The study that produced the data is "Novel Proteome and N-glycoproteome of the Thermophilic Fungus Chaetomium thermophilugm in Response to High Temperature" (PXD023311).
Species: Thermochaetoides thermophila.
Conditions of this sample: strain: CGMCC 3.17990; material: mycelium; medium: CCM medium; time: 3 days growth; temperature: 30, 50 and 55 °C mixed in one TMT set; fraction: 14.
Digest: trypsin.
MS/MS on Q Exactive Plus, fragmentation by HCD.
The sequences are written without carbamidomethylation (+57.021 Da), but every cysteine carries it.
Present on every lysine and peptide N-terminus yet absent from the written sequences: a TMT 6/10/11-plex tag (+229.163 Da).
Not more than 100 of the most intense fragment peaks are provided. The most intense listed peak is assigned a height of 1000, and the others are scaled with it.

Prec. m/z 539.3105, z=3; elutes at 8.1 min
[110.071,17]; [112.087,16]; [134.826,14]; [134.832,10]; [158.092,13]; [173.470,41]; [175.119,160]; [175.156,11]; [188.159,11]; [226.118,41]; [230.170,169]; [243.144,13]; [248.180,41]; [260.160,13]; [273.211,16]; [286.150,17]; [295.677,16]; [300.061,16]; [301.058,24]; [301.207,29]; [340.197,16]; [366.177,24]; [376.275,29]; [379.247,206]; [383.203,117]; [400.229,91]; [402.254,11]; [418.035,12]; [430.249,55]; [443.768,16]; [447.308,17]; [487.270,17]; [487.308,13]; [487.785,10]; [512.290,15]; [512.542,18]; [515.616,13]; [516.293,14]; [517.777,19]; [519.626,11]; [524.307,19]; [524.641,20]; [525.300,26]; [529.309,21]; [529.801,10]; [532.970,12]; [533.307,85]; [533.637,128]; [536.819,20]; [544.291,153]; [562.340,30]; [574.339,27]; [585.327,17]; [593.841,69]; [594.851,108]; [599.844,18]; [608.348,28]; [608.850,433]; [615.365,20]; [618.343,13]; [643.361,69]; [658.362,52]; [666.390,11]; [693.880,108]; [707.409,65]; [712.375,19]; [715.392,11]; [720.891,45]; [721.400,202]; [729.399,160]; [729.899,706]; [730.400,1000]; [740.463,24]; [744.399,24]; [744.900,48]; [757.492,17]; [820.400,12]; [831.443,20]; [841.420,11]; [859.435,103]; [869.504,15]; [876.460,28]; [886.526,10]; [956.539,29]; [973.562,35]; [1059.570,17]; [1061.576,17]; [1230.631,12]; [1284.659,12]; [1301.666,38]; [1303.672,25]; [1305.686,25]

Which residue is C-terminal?
Arginine [R].

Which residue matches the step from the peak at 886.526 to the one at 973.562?
Here the gap is 87.036, a match for serine (S) with its residue mass of 87.032.

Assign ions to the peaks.
y1 +R at 175.12; y3 +PQ at 400.23; y4 +K at 757.49; y4++ at 379.25; y5 +E at 886.53; y5++ at 443.77; y6 +S at 973.56; y7++ +V at 536.82; y8++ +N at 593.84; y9++ +E at 658.36; b1 +A at 301.21; b2 +E at 430.25; b3 +N at 544.29; b4 +V at 643.36; b6 +SE at 859.44; b7++ +K at 608.85; b9++ +PQ at 721.40; y1-NH3 at 158.09; y2-NH3 at 286.15; y3-NH3 at 383.20; y4-NH3 at 740.46; y5-NH3 at 869.50; y6-NH3 at 956.54; y8-NH3++ at 585.33; b5-H2O at 712.38; b6-H2O at 841.42; b7-H2O++ at 599.84; a1 at 273.21; a2 at 402.25; a3 at 516.29; a4 at 615.37; a6 at 831.44; precursor-H2O+++ at 533.31; precursor-NH3+++ at 533.64; int PQ at 226.12; int EK at 487.31; int SEK at 574.34; immonium R-NH3 at 112.09; tag ion at 230.17

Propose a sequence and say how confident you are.
AENVSEKPQR, very high, 99%

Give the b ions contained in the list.
b1, b2, b3, b4, b6, b7 and b9.

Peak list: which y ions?
y1, y3, y4, y5, y6, y7, y8 and y9.

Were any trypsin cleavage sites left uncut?
No missed sites.

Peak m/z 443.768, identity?
mz=443.768; ion=y5++; description=the last 5 residues (EKPQR), charge 2+